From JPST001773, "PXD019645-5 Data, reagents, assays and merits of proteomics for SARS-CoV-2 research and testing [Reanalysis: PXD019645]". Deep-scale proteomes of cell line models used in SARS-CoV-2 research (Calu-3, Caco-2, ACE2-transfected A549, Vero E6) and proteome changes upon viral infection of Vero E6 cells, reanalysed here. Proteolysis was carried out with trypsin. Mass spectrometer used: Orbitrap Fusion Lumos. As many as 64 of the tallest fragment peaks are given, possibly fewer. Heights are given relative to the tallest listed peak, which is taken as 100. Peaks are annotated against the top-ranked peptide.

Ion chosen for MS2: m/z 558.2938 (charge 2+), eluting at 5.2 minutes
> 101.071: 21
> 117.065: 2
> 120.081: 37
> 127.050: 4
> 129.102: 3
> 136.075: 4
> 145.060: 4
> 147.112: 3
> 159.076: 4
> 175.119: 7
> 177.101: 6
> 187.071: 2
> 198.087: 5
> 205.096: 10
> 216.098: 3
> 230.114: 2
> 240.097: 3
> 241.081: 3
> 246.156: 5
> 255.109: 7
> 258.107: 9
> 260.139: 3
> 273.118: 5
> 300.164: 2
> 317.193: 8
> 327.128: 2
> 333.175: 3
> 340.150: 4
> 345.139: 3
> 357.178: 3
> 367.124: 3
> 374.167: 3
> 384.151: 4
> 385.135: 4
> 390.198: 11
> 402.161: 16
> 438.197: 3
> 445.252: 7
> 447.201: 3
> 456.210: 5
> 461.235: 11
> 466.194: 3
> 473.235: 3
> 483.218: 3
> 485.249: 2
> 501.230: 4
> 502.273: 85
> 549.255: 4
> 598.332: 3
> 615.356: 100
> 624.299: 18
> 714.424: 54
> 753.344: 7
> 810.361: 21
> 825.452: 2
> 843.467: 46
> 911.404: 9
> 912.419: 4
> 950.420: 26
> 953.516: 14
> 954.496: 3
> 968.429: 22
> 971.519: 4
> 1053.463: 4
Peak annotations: 101.071 imm(Q), 117.065 a2, 127.050 b2-H2O, 145.060 b2, 175.119 y1, 198.087 internal SQ-H2O, 216.098 internal SQ, 230.114 internal QE-CO, 240.097 internal QE-H2O, 246.156 y2, 255.109 b3-H2O, 258.107 internal QE, 273.118 b3, 300.164 y3-NH3, 317.193 y3, 327.128 internal SQE-H2O, 345.139 internal SQE, 357.178 internal QEV, 374.167 a4, 384.151 b4-H2O, 385.135 b4-NH3, 402.161 b4, 445.252 y4, 473.235 a5, 483.218 b5-H2O, 485.249 y5-NH3, 501.230 b5, 502.273 y5, 598.332 y6-NH3, 615.356 y6, 714.424 y7, 825.452 y8-H2O, 843.467 y8, 953.516 y9-H2O, 954.496 y9-NH3, 971.519 y9
Interpretation: GSQEVLGQAAR [99%]
Modified residues: none
Mass error: -0.0 ppm
Matched intensity: 66%
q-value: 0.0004